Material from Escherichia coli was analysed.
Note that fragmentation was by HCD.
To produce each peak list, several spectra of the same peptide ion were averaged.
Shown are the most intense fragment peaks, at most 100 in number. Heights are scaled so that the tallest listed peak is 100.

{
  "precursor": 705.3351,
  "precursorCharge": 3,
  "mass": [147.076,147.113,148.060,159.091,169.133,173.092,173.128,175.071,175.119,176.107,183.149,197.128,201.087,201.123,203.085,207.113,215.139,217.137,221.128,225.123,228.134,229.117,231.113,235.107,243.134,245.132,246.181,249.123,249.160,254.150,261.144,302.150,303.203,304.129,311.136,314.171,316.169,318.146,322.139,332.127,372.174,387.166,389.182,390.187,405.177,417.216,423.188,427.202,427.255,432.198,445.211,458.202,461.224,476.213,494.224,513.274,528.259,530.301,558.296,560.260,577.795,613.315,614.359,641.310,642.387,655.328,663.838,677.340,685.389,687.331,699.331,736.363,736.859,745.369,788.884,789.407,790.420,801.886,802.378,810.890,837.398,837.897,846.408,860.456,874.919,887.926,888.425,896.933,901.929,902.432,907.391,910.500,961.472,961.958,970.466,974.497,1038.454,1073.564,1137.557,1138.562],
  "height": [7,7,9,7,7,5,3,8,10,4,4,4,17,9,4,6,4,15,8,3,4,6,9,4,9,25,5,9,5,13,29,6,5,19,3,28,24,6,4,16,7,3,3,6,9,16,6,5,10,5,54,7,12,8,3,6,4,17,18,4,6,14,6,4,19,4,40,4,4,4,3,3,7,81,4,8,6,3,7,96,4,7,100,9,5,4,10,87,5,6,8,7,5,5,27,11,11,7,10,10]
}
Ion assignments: 147.08: a2, 173.09: TA internal, 173.13: VT-CO internal, 175.07: b2, 175.12: y1, 201.12: VT internal, 203.09: AM internal, 207.11: SF-CO internal, 221.13: FT-CO internal, 231.11: FT-H2O internal, 235.11: SF internal, 249.12: FT internal, 304.13: b3-H2O, 322.14: b3, 405.18: b4-H2O, 423.19: b4, 432.20: y3, 476.21: b5-H2O, 494.22: b5, 528.26: y8++, 560.26: y4, 577.80: y9++, 613.32: y10++, 655.33: y11-NH3++, 663.84: y11++, 699.33: parent-H2O+++, 736.36: y12-H2O++, 736.86: y12-NH3++, 745.37: y12++, 801.89: y13-H2O++, 802.38: y13-NH3++, 810.89: y13++, 837.40: y14-H2O++, 837.90: y14-NH3++, 846.41: y14++, 887.93: y15-H2O++, 888.43: y15-NH3++, 896.93: y15++, 1137.56: y9-NH3, 1138.56: y9-NH3 13C
Proposed sequence: SSFTAMYTAVTTHRQPC[Carbamidomethyl]R, 0.99
Molecular formula: C89H140N28O28S2
Organism: Escherichia coli
Order taken from the database: T11-R14, P16-C17